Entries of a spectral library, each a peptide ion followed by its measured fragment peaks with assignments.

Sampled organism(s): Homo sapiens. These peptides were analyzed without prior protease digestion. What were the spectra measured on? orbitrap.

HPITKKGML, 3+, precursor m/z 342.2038
- 1024.586;36
- 845.495;30
- 817.502;19
- 790.470;2 "y7"
- 774.454;2
- 756.443;6
- 738.414;2
- 708.436;2
- 680.433;2
- 677.398;14 "y6"
- 659.386;2 "y6-H2O"
- 642.392;2
- 625.394;2
- 576.350;4 "y5"
- 559.336;2 "b5-H2O"
- 546.306;3
- 498.300;3
- 484.322;4
- 470.302;2
- 456.265;2
- 448.259;12 "y4"
- 447.344;2
- 447.258;3 "b8 2+"
- 445.259;2 "int KKGM"
- 444.272;5 "y8 2+"
- 438.247;3 "b8-H2O 2+"
- 421.270;2
- 409.256;5
- 403.252;2
- 400.250;2
- 397.260;2
- 387.727;3
- 381.735;2 "b7 2+"
- 360.027;46
- 354.723;7
- 348.202;7 "b3"
- 343.996;3
- 330.193;10 "b3-H2O"
- 326.868;6
- 324.118;20
- 323.992;2
- 323.871;17
- 312.186;1
- 308.955;2
- 306.110;14
- 305.861;5
- 289.174;2 "b5 2+"
- 284.040;2
- 281.078;16
- 276.504;1
- 265.908;2
- 263.068;14
- 254.161;7
- 252.145;2
- 249.160;3
- 247.903;2
- 246.053;1
- 235.119;12 "b2"
- 230.150;4
- 219.723;4
- 211.144;5
- 207.112;5
- 204.049;28
- 202.050;4
- 201.112;89
- 189.993;5
- 187.022;3
- 184.018;2
- 183.149;19
- 183.101;3
- 161.074;2
- 160.608;2
- 155.010;11
- 152.106;2
- 152.070;2
- 139.039;5
- 138.066;3
- 136.076;24
- 132.102;28 "y1"
- 129.102;38
- 127.076;1
- 122.081;2
- 120.081;2
- 116.071;4
- 113.071;2
- 112.087;1
- 110.071;100 "Imm-H"
- 109.065;6
- 104.053;5 "Imm-M"
- 101.108;1 "Imm-K"
- 101.071;1
- 91.058;6
- 88.040;2
- 86.097;74 "Imm-L/I"
- 84.081;25 "Imm-K-NH3"
- 84.045;6
- 83.060;2
- 81.070;2
- 74.060;9 "Imm-T"
- 72.081;8
Match probability: 0.99

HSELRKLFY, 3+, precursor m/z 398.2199
- 1192.648;36 "parent"
- 1190.723;7
- 1146.635;24
- 1101.631;5
- 1039.301;4
- 1011.565;11 "b8"
- 1009.583;7
- 993.560;7 "b8-H2O"
- 983.581;43 "a8"
- 902.506;2
- 896.561;2
- 892.519;4
- 874.514;10
- 864.505;1 "b7"
- 846.518;31
- 836.507;19 "a7"
- 828.487;4
- 818.418;2
- 787.481;1
- 751.422;1 "b6"
- 727.439;2
- 709.439;2
- 699.448;2
- 670.346;3
- 659.444;1
- 658.430;3
- 630.441;12
- 614.361;2
- 552.308;2
- 528.297;3 "y8 2+"
- 527.791;1
- 515.291;4
- 483.779;1
- 483.286;4
- 474.771;1
- 470.765;4
- 448.279;1
- 440.269;3
- 432.756;8 "b7 2+"
- 420.260;2 "y6 2+"
- 416.186;1
- 409.707;2
- 395.714;2
- 394.228;1
- 391.602;6
- 383.095;2
- 382.598;2
- 376.884;2
- 376.212;9 "b6 2+"
- 367.211;2 "b6-H2O 2+"
- 354.141;3 "b3"
- 343.864;2
- 343.223;2
- 341.432;1
- 337.862;1
- 336.131;2 "b3-H2O"
- 329.148;3 "y2"
- 322.528;2
- 306.120;5
- 299.527;2
- 290.194;1
- 279.507;1
- 275.138;8
- 268.132;2
- 239.107;8
- 233.165;2
- 229.133;5
- 225.098;8 "b2"
- 223.108;2
- 220.035;1
- 220.008;1
- 207.088;5 "b2-H2O"
- 203.102;2
- 197.103;1 "a2"
- 182.081;35 "y1"
- 166.086;4
- 165.055;29
- 156.077;2
- 147.043;4
- 145.183;1
- 138.066;2
- 136.075;63 "Imm-Y"
- 134.060;1
- 131.049;4
- 129.102;5
- 123.044;2
- 120.081;52 "Imm-F"
- 119.049;2
- 110.072;100 "Imm-H"
- 103.055;1
- 93.045;2
- 91.054;2
- 86.097;16 "Imm-L/I"
- 84.081;11 "Imm-K-NH3"
- 84.045;2 "Imm-E-H2O"
- 83.061;2
Match probability: 0.99

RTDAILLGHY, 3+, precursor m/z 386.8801
- 670.385;8 "b6"
- 642.392;4 "a6"
- 609.257;2
- 602.327;16 "y5"
- 584.318;2
- 557.303;53 "b5"
- 529.307;21 "a5"
- 489.245;26 "y4"
- 471.234;2 "y4-H2O"
- 444.219;100 "b4"
- 421.255;6 "int LLGH"
- 416.225;7 "a4"
- 393.262;8
- 376.161;25 "y3"
- 373.183;66 "b3"
- 373.063;2
- 358.148;2 "y3-H2O"
- 356.157;2 "b3-NH3"
- 345.238;1
- 341.124;7
- 329.207;2
- 326.185;2
- 319.140;24 "y2"
- 308.282;2
- 308.172;15 "int LGH"
- 301.195;2
- 301.129;6 "y2-H2O"
- 295.086;2
- 290.160;2
- 283.174;9
- 280.178;1
- 273.130;1
- 245.127;1 "y4 2+"
- 231.134;3
- 219.429;2
- 213.098;2
- 206.128;2
- 199.180;4
- 195.087;22 "int GH"
- 178.133;1
- 178.061;5
- 176.757;1
- 171.113;4 "int LG"
- 170.520;1
- 169.097;1
- 167.093;10 "int GH-CO"
- 165.102;2
- 159.113;2
- 157.107;1
- 156.076;2
- 147.044;6
- 146.076;1
- 138.065;3
- 136.075;5 "Imm-Y"
- 133.086;2
- 131.586;1
- 120.081;24
- 113.060;1
- 110.071;24 "Imm-H"
- 107.049;4
- 99.091;1
- 91.054;1
- 87.100;1
- 86.093;28
Match probability: 0.99

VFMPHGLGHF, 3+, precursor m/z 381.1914
- 1015.259;1
- 947.504;8
- 791.165;1
- 764.383;85 "y7"
- 746.371;28
- 729.346;1
- 692.803;1
- 677.311;45
- 667.330;97 "y6"
- 649.320;2
- 617.318;2
- 599.303;22 "int PHGLGH"
- 593.292;1
- 581.291;1
- 571.309;15
- 530.271;46 "y5"
- 518.419;1
- 512.249;5
- 502.250;6
- 501.234;53
- 484.257;2
- 473.250;5 "y4"
- 462.244;7 "int PHGLG"
- 461.670;3
- 453.670;2
- 448.207;1
- 425.215;3
- 405.224;2 "int PHGL"
- 398.835;2
- 397.125;1
- 393.189;1
- 375.176;1
- 374.121;1
- 366.158;1 "int MPH"
- 365.677;2
- 365.192;18 "int HGLG"
- 362.822;63
- 360.167;9 "y3"
- 353.632;2
- 351.679;4
- 348.151;2
- 337.197;6
- 331.115;9
- 325.165;2
- 325.127;1
- 309.163;5
- 308.171;2 "int HGL"
- 306.847;1
- 303.145;10 "y2"
- 292.141;4 "int PHG"
- 285.136;1 "y2-H2O"
- 279.117;3 "int FM"
- 260.634;4
- 247.144;3 "b2"
- 239.101;6
- 237.632;7
- 235.119;18 "int PH"
- 219.148;22 "a2"
- 217.108;4
- 207.124;4 "int PH-CO"
- 203.117;52
- 195.088;8 "int HG"
- 182.081;6
- 181.096;2
- 167.092;3 "int HG-CO"
- 166.086;14 "y1"
- 165.054;4
- 158.096;3
- 147.044;2
- 136.076;28
- 129.102;5
- 120.081;100 "Imm-F"
- 119.049;4
- 110.071;36 "Imm-H"
- 107.049;2
- 104.053;12 "Imm-M"
- 94.042;1
- 91.055;2
- 87.056;2
- 86.097;30 "Imm-L/I"
- 84.081;8
- 84.045;3
Match probability: 0.99

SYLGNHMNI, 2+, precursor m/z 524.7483
- 918.377;2
- 798.390;18 "y7"
- 781.366;6 "y7-NH3"
- 753.351;6
- 736.322;1
- 685.309;13 "y6"
- 668.282;12 "y6-NH3"
- 667.297;8
- 651.255;1
- 650.270;2
- 640.275;6
- 639.301;1
- 623.246;1
- 555.201;3
- 554.208;2
- 553.256;7
- 541.199;2
- 536.229;1
- 514.244;4 "y4"
- 508.239;1
- 477.257;4
- 440.170;6 "int GNHM"
- 422.214;5 "int LGNH"
- 394.222;6
- 383.151;1 "int NHM"
- 377.189;3 "y3"
- 364.180;1
- 309.127;9
- 295.166;1
- 291.119;2
- 269.105;3 "int HM"
- 251.102;23 "b2"
- 249.160;2
- 237.123;4
- 223.107;100 "a2"
- 218.443;3
- 212.092;1
- 182.081;12
- 178.086;4
- 174.086;1
- 165.054;6
- 136.075;22 "Imm-Y"
- 132.102;3 "y1"
- 129.102;3
- 120.081;3
- 110.072;6 "Imm-H"
- 87.056;5 "Imm-N"
- 86.097;40 "Imm-L/I"
Match probability: 0.99